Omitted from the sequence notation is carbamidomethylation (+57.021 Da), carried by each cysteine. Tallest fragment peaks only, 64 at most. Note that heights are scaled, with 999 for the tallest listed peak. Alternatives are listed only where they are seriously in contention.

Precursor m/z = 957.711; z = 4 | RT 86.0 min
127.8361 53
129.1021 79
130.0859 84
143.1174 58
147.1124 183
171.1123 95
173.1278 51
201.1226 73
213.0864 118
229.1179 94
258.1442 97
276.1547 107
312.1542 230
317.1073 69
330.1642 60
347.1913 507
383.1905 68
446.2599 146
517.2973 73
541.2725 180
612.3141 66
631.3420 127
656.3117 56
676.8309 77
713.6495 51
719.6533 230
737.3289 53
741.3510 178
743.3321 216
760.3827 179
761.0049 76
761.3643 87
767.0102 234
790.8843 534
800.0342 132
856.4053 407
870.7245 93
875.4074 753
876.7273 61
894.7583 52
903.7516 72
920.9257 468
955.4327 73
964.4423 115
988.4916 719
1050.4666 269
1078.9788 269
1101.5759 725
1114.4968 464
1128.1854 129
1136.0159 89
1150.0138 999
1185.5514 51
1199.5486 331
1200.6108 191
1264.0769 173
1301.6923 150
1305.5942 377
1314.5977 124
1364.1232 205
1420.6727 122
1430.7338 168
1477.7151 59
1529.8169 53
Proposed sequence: RATPDGERPGSVEEVMESGDGAAVETVLLDENAVAEK
Est. probability: 0.99
Modifications: none | Elemental formula: C158H259N45O63S | Calculated monoisotopic mass: 3826.8167 Da | Intensity explained: 89% | Bond coverage: 25 of 36 | Residues whose order the peaks leave open: R1-D5, G6-V12, G19-D20
Peak labels:
ion	m/z
y1-H2O	129.10
y1-NH3	130.09
internal AV-CO	143.12
y1	147.11
internal AV	171.11
internal TV-CO	173.13
internal TV	201.12
internal PD	213.09
internal VE	229.12
y2-H2O	258.14
y2	276.15
internal SGDG	317.11
y3-NH3	330.16
y3	347.19
y4	446.26
y5	517.30
b5	541.27
b12++	612.31
y6	631.34
b13++	676.83
b21+++	719.65
b14++	741.35
b22+++	743.33
y7	760.38
b23+++	767.01
b15++	790.88
b24+++	800.03
b16++	856.41
y8	875.41
b26+++	876.73
b17++	920.93
b18-H2O++	955.43
b18++	964.44
y9	988.49
b20++	1050.47
b21++	1078.98
y10	1101.58
b22++	1114.50
b33+++	1128.19
b23++	1150.01
b24++	1199.55
b25++	1264.08
y12	1301.69
b26-H2O++	1305.59
b26++	1314.60
b27++	1364.12
b28++	1420.67
y13	1430.73

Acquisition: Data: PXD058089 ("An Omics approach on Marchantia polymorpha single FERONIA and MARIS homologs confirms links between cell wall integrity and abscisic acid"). The sample originates from Marchantia polymorpha. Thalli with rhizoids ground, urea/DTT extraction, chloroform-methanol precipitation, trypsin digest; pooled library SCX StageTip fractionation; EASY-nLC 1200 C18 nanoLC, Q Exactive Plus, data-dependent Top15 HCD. The sample was digested using trypsin. Measured on Q Exactive Plus (HCD).